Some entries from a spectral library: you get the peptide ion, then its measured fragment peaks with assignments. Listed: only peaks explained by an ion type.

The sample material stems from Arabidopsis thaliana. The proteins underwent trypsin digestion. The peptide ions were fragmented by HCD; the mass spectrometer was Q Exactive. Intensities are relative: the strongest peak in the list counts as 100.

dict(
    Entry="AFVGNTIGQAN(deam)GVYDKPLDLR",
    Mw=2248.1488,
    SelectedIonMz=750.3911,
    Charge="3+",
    moz=[773.897, 219.113, 288.203, 191.118, 966.496, 830.439, 613.367, 1290.671, 677.687, 681.358, 880.961, 1016.028, 741.462, 645.838, 937.984, 318.182, 175.119, 957.985, 1175.644, 273.119, 588.324, 686.352, 1546.776, 1361.697, 216.097, 572.279, 744.390, 590.293],
    RelativeIntensity=[100, 84, 75, 65, 63, 43, 31, 22, 20, 19, 18, 17, 17, 16, 16, 16, 15, 14, 14, 11, 10, 9, 9, 8, 7, 7, 7, 7],
    assignment=["y14++", "b2", "y2", "a2", "y18++", "y15++", "y5", "y11", "y19+++", "y12++", "y16++", "y19++", "y6", "y11++", "y17++", "b3", "y1", "y18-NH3++", "y10", "internal GNT", "y10++", "b7-NH3", "y14", "y12", "internal NT", "b6-H2O", "prec-H2O+++", "b6"]
)
P(correct): 99%

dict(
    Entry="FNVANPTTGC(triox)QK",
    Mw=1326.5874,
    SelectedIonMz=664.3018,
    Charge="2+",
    moz=[782.335, 262.119, 361.187, 147.113, 546.267, 275.172, 896.378, 636.229, 432.225, 584.235, 426.166, 258.145, 967.415, 483.187, 285.156, 529.240, 765.310, 257.161, 245.092, 685.284, 214.119, 234.124, 186.124, 764.325, 518.273, 171.113, 508.169, 399.198, 1066.479, 313.151, 655.296, 415.200, 404.228, 878.368, 879.357, 466.160, 409.138, 438.127, 186.088, 744.368, 727.344],
    RelativeIntensity=[100, 67, 31, 30, 18, 17, 16, 14, 11, 11, 11, 10, 10, 10, 10, 9, 7, 6, 5, 5, 5, 5, 4, 4, 4, 3, 3, 3, 3, 3, 3, 2, 2, 2, 2, 2, 2, 2, 2, 2, 2],
    assignment=["y7", "b2", "b3", "y1", "b5", "y2", "y8", "internal PTTGC(triox)Q", "b4", "y5", "y3", "y2-NH3", "y9", "y4", "internal NVA", "b5-NH3", "y7-NH3", "y2-H2O", "b2-NH3", "y6", "internal NV", "a2", "internal NV-CO", "y7-H2O", "a5", "internal VA", "internal PTTGC(triox)", "internal NVAN", "y10", "internal NPT", "prec-H2O++", "b4-NH3", "a4", "y8-H2O", "y8-NH3", "y4-NH3", "y3-NH3", "internal TGC(triox)Q", "internal AN", "b7", "b7-NH3"]
)
P(correct): 90%

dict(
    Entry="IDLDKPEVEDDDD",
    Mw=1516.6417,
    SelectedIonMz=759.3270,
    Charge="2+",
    moz=[229.118, 249.072, 910.487, 231.061, 201.123, 1289.536, 1039.532, 933.331, 457.229, 1271.530, 346.088, 1269.584, 811.421, 1404.566, 608.169, 1154.556, 692.809, 1176.447, 479.125, 364.099, 1061.429, 750.324, 1043.416, 585.323, 475.131, 1386.552, 342.202, 244.129, 915.325, 635.296, 645.274, 344.145, 1158.448, 682.378, 326.170, 707.234, 685.265, 461.113, 455.212, 454.265, 590.154, 892.471],
    RelativeIntensity=[100, 72, 64, 53, 47, 46, 44, 42, 31, 31, 31, 31, 30, 30, 27, 26, 26, 25, 21, 20, 19, 19, 17, 16, 14, 13, 13, 13, 13, 12, 11, 11, 10, 10, 9, 9, 9, 8, 8, 7, 7, 7],
    assignment=["b2", "y2", "b8", "y2-H2O", "a2", "y11", "b9", "y8", "b4", "y11-H2O", "y3-H2O", "b11", "b7", "y12", "y5", "b10", "b12++", "y10", "y4", "y3", "y9", "prec-H2O++", "y9-H2O", "b5", "internal EDDD", "y12-H2O", "b3", "internal DK", "y8-H2O", "b11++", "y11++", "internal DLD", "y10-H2O", "b6", "internal PEV", "y6", "internal PEVEDD", "y4-H2O", "internal PEVE", "internal LDKP", "y5-H2O", "b8-H2O"]
)
P(correct): 99%